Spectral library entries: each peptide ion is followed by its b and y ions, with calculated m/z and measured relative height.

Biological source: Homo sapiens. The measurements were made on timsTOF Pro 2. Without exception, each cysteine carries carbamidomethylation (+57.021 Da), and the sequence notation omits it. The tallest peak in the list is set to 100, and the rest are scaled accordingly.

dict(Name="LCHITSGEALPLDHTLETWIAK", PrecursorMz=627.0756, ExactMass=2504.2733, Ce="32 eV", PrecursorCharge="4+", mz_values=[331.234,411.181,430.747,449.708,524.265,625.313,663.856,712.383,769.366,860.488,868.965,898.409,969.446], intensity_values=[59,57,53,15,74,47,82,100,15,16,15,16,18], ion=["y3","b3","y7²⁺","b8²⁺","b4","b5","y11²⁺","y12²⁺","b7","y7","y15²⁺","b8","b9"])

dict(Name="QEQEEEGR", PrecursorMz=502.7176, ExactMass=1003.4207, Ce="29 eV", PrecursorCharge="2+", mz_values=[232.140,258.108,361.183,490.226,619.268,644.252,747.327,876.369], intensity_values=[36,8,11,47,58,17,100,24], ion=["y2","b2","y3","y4","y5","b5","y6","y7"])

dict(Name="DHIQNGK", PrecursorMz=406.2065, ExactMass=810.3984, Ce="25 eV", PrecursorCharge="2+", mz_values=[253.093,318.177,366.177,446.236,494.236,559.320,608.279,665.300], intensity_values=[56,30,25,83,56,100,39,38], ion=["b2","y3","b3","y4","b4","y5","b5","b6"])

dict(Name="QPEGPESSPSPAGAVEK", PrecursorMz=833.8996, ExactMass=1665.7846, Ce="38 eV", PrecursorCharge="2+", mz_values=[355.161,375.224,446.261,503.282,574.320,638.278,671.372,725.310,812.342,855.457,942.489,1029.521], intensity_values=[61,100,57,72,96,26,67,24,87,22,24,78], ion=["b3","y3","y4","y5","y6","b6","y7","b7","b8","y9","y10","y11"])

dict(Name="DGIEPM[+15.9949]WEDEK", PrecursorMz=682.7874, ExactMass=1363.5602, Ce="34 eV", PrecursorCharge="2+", mz_values=[276.155,286.140,391.182,415.182,520.225,706.304,845.350,950.392,1079.435], intensity_values=[10,89,21,94,41,27,36,100,46], ion=["y2","b3","y3","b4","y4","y5","b7","y7","y8"])

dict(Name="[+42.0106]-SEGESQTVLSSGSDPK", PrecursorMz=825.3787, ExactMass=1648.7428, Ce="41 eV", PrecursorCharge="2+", mz_values=[244.166,259.092,316.114,359.193,445.157,446.225,503.246,532.189,590.278,660.247,677.310,761.295,790.394,860.363,889.463,990.510,1118.569,1205.601], intensity_values=[62,24,100,55,36,27,12,46,65,49,45,35,48,38,46,13,24,58], ion=["y2","b2","b3","y3","b4","y4","y5","b5","y6","b6","y7","b7","y8","b8","y9","y10","y11","y12"])

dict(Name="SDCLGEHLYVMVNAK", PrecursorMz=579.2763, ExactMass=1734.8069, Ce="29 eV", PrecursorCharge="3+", mz_values=[218.150,332.193,363.097,431.261,533.202,537.792,562.302,587.763,602.313,630.824,653.284,661.370,662.245,687.366,767.381,799.304,824.433,824.895,937.518,1074.576], intensity_values=[7,53,41,34,14,25,20,28,14,100,31,22,8,36,40,6,25,30,7,21], ion=["y2","y3","b3","y4","b5","y9²⁺","y5","b10²⁺","y10²⁺","y11²⁺","b11²⁺","y6","b6","y12²⁺","y13²⁺","b7","y7","y14²⁺","y8","y9"])

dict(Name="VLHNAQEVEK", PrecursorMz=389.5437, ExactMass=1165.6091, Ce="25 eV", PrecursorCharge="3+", mz_values=[276.155,350.219,375.224,446.238,464.262,477.736,504.266,535.299,632.325,663.357,703.362,817.405], intensity_values=[42,100,48,50,45,82,55,32,12,26,12,27], ion=["y2","b3","y3","b8²⁺","b4","y8²⁺","y4","b5","y5","b6","y6","y7"])

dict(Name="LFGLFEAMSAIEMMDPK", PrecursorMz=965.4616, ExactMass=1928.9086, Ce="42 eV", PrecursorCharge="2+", mz_values=[244.166,318.181,359.193,431.265,490.233,578.334,621.273,707.376,750.316,778.413,863.400,934.437,1021.469,1180.607,1499.658], intensity_values=[65,100,43,28,49,39,29,56,35,54,15,14,28,82,32], ion=["y2","b3","y3","b4","y4","b5","y5","b6","y6","b7","y7","y8","y9","b11","y13"])

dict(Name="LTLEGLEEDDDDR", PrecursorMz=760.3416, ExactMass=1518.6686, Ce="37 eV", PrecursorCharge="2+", mz_values=[290.146,328.223,405.173,457.266,514.287,627.371,635.227,893.312,1006.396,1063.417,1192.460,1305.544], intensity_values=[75,42,65,34,18,58,100,97,48,62,51,35], ion=["y2","b3","y3","b4","b5","b6","y5","y7","y8","y9","y10","y11"])